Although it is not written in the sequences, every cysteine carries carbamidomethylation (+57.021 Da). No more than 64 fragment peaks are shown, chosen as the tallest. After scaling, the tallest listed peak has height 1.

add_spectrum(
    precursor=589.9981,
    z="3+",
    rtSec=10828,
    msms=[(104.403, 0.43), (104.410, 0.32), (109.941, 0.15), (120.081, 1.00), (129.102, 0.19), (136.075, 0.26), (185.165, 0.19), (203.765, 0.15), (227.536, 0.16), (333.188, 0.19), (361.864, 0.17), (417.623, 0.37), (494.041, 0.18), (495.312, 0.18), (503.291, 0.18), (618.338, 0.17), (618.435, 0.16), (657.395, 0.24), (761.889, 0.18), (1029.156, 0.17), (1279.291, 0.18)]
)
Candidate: KGGTVTLVGFGTFAVSAR
Assignment confidence: weak, 60%
Observed mass: 1766.972 Da
Ion assignments:
- 120.081: imm(F)
- 657.395: b7+
- 333.188: y3+
- 503.291: y5+

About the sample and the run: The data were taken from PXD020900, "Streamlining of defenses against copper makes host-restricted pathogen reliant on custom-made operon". Sample: Bordetella bronchiseptica. The proteins underwent trypsin digestion. The mass spectrometer was Q Exactive.